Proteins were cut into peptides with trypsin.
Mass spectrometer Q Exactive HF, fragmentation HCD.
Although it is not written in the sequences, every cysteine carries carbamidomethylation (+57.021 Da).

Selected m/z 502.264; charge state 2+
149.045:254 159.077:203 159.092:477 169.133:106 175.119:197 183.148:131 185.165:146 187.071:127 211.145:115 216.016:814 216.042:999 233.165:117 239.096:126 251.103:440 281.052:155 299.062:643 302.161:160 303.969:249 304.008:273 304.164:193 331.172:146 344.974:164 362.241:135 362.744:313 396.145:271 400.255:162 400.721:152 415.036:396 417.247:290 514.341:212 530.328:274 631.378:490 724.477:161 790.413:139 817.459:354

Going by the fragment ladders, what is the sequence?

Precursor: m/z 502.264; charge: 2+; neutral mass: 1002.513 Da.

y series read C-terminus first; origin at water plus a proton (19.018):
y1 175.119: +156.101 = R
y2 304.164: +129.045 = E
y3 417.247: +113.083 = L/I
y4 530.328: +113.081 = L/I
y5 631.378: +101.050 = T
y6 817.459: +186.081 = W
What is left from the last y ion to MH+: 186.06 = a gap that may be W, or A + D, or E + G (this step gives no order)

That gives <186.06>WTLLER; these steps do not settle the rest. Read L as L or I.

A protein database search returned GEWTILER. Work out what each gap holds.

GE weighs 186.064, for the gap of 186.06.
Its calculated mass is 1002.513 Da, and the precursor gives 1002.513.

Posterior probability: 99%
Annotation: a2 159.077; immonium W 159.092; y1 175.119; b2 187.071; y2 304.164; y6-NH3(2+) 400.721; y3 417.247; y4 530.328; y5 631.378; y6 817.459